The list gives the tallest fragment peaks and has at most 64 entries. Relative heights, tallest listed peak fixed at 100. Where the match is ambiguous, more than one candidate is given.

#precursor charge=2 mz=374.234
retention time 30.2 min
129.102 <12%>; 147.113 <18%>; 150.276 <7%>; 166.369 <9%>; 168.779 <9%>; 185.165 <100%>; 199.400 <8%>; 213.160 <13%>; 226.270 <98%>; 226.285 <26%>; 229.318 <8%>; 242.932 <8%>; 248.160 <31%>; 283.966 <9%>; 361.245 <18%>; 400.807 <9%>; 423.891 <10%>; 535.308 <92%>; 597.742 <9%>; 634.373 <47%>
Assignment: LVSSLTK
Match probability: 99%
Other possibilities: nothing close
PTMs: none | Molecular formula: C33H62N8O11 | Calculated mass: 746.4538 Da | Explained intensity: 61% | Source protein: Coatomer subunit gamma (CHLRE_06g310750v5, A0A2K3DRN1) | Position in protein: 226-232 | Measured neutral mass: 746.453 Da
Fragment matches:
129.102 <12%> "y1-H2O"; 147.113 <18%> "y1"; 150.276 <7%> "?"; 166.369 <9%> "?"; 168.779 <9%> "?"; 185.165 <100%> "a2"; 199.400 <8%> "?"; 213.160 <13%> "b2"; 226.270 <98%> "?"; 226.285 <26%> "?"; 229.318 <8%> "?"; 242.932 <8%> "?"; 248.160 <31%> "y2"; 283.966 <9%> "?"; 361.245 <18%> "y3"; 400.807 <9%> "?"; 423.891 <10%> "?"; 535.308 <92%> "y5"; 597.742 <9%> "?"; 634.373 <47%> "y6"

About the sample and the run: Species listed for the study: Synechocystis sp. PCC 6803 and Chlamydomonas reinhardtii. Experimental condition: extract: co-immunoprecipitation eluate, in-gel trypsin digest. Proteins were subjected to digestion with trypsin. Fragmentation: HCD.